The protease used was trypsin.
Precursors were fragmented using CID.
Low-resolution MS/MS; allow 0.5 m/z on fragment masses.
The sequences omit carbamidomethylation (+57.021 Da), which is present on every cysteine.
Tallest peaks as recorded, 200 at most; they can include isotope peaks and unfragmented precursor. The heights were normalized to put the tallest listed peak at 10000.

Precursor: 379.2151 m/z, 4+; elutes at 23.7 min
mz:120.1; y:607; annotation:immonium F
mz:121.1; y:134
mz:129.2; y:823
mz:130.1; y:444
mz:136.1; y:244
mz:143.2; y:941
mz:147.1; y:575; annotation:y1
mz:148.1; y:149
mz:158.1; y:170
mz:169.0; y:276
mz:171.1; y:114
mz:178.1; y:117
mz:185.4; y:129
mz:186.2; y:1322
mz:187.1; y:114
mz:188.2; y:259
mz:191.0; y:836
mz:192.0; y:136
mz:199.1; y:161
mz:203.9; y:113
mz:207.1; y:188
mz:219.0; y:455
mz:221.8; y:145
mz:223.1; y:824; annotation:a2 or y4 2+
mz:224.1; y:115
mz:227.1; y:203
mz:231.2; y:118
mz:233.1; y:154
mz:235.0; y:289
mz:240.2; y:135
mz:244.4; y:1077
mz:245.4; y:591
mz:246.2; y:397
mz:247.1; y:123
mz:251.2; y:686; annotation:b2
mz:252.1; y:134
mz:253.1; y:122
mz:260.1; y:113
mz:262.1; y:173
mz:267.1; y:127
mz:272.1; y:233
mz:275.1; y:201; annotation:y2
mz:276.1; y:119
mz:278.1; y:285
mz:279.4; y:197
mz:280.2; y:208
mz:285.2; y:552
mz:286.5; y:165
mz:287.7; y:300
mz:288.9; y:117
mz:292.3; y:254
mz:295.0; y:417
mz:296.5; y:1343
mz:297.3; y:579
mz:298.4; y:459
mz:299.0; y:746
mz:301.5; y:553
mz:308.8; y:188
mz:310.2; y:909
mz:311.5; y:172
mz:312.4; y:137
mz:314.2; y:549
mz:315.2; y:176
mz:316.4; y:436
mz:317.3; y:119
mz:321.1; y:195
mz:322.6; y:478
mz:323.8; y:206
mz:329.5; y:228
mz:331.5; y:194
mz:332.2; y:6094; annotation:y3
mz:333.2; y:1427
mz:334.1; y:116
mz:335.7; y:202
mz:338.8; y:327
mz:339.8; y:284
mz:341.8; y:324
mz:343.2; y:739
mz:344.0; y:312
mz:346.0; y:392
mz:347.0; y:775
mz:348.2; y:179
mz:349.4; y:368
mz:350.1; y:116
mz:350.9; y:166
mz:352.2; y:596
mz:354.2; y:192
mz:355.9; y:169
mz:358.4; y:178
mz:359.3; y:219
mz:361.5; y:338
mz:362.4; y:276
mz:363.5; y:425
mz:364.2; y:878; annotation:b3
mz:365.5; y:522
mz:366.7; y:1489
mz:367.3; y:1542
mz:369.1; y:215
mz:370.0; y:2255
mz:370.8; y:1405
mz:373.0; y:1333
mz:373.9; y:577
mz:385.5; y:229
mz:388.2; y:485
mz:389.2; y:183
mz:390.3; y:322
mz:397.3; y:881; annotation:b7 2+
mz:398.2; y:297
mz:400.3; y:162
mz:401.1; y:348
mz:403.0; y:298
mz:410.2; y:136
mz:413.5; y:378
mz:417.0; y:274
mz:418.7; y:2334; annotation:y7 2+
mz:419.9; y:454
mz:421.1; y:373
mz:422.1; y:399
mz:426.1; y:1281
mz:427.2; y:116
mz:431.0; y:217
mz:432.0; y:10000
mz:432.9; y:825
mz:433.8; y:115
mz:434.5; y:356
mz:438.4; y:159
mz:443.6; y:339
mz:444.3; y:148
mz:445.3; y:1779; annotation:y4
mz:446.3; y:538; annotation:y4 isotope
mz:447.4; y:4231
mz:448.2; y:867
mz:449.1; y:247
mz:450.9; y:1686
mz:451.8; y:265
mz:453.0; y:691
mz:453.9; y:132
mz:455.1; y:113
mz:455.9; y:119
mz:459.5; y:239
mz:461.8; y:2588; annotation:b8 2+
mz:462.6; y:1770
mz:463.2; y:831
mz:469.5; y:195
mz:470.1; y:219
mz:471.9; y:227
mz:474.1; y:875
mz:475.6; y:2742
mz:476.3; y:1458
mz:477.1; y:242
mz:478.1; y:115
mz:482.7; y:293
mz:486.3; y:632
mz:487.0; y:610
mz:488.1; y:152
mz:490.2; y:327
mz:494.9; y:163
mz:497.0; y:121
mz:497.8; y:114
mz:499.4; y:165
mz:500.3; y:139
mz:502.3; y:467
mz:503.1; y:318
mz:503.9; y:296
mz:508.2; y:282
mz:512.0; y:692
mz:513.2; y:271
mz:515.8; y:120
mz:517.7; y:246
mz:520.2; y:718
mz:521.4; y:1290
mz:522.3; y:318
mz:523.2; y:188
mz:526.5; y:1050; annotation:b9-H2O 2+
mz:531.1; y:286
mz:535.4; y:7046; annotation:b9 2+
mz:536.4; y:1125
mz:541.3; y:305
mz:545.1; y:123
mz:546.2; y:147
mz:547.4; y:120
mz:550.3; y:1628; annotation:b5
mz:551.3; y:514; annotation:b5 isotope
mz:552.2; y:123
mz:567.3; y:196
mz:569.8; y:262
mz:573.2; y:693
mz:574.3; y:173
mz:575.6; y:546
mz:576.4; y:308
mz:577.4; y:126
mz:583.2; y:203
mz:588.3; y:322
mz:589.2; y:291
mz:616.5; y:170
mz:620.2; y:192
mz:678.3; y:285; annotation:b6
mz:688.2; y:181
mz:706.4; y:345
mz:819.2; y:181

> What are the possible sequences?
HIIGEKDEFIGKK
Match confidence: firm

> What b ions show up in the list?
b2, b3, b5, b6, b7, b8 and b9.